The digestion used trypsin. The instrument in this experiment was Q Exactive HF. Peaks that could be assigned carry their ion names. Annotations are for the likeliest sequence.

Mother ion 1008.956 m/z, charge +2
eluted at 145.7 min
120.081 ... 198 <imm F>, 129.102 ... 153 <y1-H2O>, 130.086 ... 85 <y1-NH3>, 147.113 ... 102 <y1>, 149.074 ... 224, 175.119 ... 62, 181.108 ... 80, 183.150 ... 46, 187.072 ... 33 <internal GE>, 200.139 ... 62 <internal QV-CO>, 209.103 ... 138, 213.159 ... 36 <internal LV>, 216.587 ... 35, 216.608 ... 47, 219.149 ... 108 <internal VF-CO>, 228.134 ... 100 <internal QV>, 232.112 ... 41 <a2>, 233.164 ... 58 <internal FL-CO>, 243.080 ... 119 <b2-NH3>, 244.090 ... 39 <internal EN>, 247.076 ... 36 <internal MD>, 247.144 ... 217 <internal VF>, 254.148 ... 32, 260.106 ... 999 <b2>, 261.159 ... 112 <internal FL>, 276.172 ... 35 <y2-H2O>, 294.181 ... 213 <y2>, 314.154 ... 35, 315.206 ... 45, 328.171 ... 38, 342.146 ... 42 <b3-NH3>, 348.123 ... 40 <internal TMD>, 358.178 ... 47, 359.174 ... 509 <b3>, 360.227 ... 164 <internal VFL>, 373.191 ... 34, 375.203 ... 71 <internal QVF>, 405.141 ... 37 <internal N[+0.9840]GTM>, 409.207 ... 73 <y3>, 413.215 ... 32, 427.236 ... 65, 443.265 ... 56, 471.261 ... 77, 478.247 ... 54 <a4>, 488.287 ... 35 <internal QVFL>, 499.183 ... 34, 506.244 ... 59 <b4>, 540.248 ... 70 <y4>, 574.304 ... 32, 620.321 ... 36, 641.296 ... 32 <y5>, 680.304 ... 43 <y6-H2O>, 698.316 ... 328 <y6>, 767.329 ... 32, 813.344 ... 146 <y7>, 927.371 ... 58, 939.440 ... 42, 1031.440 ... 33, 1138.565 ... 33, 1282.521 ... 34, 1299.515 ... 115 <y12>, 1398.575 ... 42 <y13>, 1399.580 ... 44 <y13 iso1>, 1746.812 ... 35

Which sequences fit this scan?
MQVFLVGGEENN[+0.9840]GTMDFK (confidence 99%)

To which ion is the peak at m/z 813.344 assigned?
m/z 813.344 is identified as y7, representing the last 7 residues (NGTMDFK), charge 1+.

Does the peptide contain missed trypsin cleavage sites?
Missed sites: 0.

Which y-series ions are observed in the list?
y1, y2, y3, y4, y5, y6, y7, y12 and y13.